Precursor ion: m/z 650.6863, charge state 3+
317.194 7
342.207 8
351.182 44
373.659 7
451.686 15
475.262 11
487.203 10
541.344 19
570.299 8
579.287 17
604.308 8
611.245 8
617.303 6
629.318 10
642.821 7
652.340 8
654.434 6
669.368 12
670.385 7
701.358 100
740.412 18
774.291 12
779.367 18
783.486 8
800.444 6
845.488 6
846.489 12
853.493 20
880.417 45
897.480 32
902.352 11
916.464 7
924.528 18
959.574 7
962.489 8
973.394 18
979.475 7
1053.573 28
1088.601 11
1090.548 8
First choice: TAFHLVALAEPVPEAQTR
Match probability: 99%
PTMs: none
Chemical formula: C88H140N24O26
Monoisotopic mass: 1949.0371 Da
Mass error: +0.0 ppm
Explained intensity: 48%
Bond coverage: 9 of 17
From protein: arsenite-transporting ATPase (MXAN_4041, Q1D553)
Species: Myxococcus xanthus
Precursor neutral mass: 1949.037 Da
Labelled peaks:
m/z 701.358: y6
m/z 351.182: y6^2
m/z 897.480: y8
m/z 1053.573: b10
m/z 853.493: b8
m/z 740.412: b7
m/z 924.528: b9
m/z 669.368: b6
m/z 475.262: y4
m/z 570.299: b5
m/z 604.308: y5
Likely also present: TGHEDAYQAVTEAFDAAR/3 at m/z 651.30, with y3 317.194, y5 579.287, b6 611.245, y7 779.367, y8 880.417, b9 973.394

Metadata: This sample is of Myxococcus xanthus DK 1622 origin. Sample details: strain: DK1622 background; material: cells. The peptides result from digestion with trypsin. Spectra were acquired by HCD fragmentation; the instrument was Orbitrap Exploris 480.